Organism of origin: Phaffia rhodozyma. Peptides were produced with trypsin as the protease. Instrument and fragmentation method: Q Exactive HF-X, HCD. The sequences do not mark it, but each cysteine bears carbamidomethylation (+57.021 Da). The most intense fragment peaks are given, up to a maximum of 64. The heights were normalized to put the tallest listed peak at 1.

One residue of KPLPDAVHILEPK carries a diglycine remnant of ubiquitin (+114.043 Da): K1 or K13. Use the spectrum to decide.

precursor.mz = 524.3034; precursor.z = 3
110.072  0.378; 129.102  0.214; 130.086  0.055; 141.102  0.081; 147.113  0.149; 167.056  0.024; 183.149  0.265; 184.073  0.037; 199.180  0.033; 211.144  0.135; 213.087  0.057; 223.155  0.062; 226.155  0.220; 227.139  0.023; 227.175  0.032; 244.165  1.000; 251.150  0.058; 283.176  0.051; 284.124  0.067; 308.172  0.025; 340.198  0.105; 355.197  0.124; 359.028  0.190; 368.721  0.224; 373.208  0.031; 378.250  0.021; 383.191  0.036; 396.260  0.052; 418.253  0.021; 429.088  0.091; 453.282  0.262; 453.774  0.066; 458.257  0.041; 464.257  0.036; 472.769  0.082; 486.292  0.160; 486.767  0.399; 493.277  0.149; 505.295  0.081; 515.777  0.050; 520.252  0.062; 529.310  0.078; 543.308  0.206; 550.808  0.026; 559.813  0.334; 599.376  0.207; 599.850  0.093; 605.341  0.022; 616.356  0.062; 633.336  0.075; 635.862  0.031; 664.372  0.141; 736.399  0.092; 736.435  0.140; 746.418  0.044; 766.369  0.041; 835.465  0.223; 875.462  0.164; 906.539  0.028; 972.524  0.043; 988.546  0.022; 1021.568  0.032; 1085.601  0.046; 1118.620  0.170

The ion evidence from y2 at 244.165, b8^2+ at 486.767 and y10^2+ at 559.813 matches a modified K1 and not a modification on K13. The site turns out to be K1: K[GG]PLPDAVHILEPK.

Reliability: 98%
Peak identities: imm H 110.072, y1-H2O 129.102, y1-NH3 130.086, y1 147.113, int. PL-CO 183.149, int. IL-CO 199.180, int. PL 211.144, int. PD 213.087, int. HI-CO 223.155, y2-H2O 226.155, y2-NH3 227.139, int. IL 227.175, y2 244.165, int. HI 251.150, int. PDA 284.124, int. AVH 308.172, b2 340.198, y3-H2O 355.197, y6^2+ 368.721, y3 373.208, int. PDAV 383.191, y7^2+ 418.253, b3 453.282, y8^2+ 453.774, y4 486.292, b8^2+ 486.767, int. HILE 493.277, int. PDAVH 520.252, b9^2+ 543.308, y10-H2O^2+ 550.808, y10^2+ 559.813, y5 599.376, b10^2+ 599.850, y11^2+ 616.356, int. PDAVHI 633.336, b11^2+ 664.372, b6 736.399, y6 736.435, b7 835.465, y8 906.539, b8 972.524, y9 1021.568, b9 1085.601, y10 1118.620